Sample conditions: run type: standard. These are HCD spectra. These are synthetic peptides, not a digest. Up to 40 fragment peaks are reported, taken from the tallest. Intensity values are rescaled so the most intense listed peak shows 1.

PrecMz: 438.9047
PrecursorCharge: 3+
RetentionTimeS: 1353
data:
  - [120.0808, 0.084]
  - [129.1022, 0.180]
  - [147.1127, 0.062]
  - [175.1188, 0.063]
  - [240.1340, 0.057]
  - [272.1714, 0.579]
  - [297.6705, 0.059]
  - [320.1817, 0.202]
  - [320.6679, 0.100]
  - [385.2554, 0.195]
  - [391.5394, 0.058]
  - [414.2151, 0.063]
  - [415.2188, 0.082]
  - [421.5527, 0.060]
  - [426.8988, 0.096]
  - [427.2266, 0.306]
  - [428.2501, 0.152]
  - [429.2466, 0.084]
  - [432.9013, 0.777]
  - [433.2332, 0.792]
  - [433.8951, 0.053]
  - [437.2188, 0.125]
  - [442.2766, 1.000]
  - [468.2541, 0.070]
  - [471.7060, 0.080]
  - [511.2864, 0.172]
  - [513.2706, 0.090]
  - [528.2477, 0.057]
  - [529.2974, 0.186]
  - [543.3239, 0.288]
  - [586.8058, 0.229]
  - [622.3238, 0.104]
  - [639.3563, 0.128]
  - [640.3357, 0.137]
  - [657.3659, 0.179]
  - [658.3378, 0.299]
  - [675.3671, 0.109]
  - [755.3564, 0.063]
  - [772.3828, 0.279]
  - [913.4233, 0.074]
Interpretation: KEGLTENTGLPR
Estimated probability: 0.99
Modifications: none
Monoisotopic mass: 1313.6939 Da
Share of listed intensity explained: 76%
Bond coverage: 8 of 11
Precursor neutral mass: 1313.692 Da
Labelled peaks: 175.1188 is y1; 272.1714 is y2; 385.2554 is y3; 442.2766 is y4; 543.3239 is y5; 657.3659 is y6; 428.2501 is b4; 529.2974 is b5; 658.3378 is b6; 772.3828 is b7; 437.2188 is b8^2; 639.3563 is y6-H2O; 320.1817 is y6-H2O^2; 240.1340 is b2-H2O; 511.2864 is b5-H2O; 640.3357 is b6-H2O; 320.6679 is b6-H2O^2; 755.3564 is b7-NH3; 913.4233 is b9-NH3; 513.2706 is b10-H2O^2; 432.9013 is parent-H2O^3; 433.2332 is parent-NH3^3